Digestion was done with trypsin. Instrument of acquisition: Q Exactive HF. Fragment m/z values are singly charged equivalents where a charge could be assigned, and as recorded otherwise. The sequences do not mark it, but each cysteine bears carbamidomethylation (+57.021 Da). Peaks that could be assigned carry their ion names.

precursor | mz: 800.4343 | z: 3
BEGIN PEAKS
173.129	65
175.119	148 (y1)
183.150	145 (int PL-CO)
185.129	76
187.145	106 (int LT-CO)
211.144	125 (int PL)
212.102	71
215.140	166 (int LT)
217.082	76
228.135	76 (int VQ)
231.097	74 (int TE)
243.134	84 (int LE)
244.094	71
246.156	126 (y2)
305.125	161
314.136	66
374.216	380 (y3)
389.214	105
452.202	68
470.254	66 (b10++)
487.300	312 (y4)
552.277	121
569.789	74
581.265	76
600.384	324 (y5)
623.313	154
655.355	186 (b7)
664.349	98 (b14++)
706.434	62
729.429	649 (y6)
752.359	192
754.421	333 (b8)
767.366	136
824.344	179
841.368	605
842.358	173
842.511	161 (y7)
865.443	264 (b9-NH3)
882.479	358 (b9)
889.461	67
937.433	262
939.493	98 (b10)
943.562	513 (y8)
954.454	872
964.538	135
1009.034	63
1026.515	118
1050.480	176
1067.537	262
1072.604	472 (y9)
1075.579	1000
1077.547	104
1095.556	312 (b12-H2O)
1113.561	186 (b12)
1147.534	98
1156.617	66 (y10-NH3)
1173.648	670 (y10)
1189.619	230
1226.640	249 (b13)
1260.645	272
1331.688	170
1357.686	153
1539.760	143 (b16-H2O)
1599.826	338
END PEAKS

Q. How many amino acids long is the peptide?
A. 23 amino acid residues.

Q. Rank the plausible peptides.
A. RGPLSSGVQGSSLTETLELLQAR
How sure: confident, 99%

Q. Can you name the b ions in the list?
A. b7, b8, b9, b10, b12, b13 and b14.

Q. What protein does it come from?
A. Dynactin subunit 2 (dctn2, Q7T3H1), residues 249 to 271.

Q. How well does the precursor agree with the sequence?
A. Theory gives m/z 800.4345; the error is then -0.2 ppm.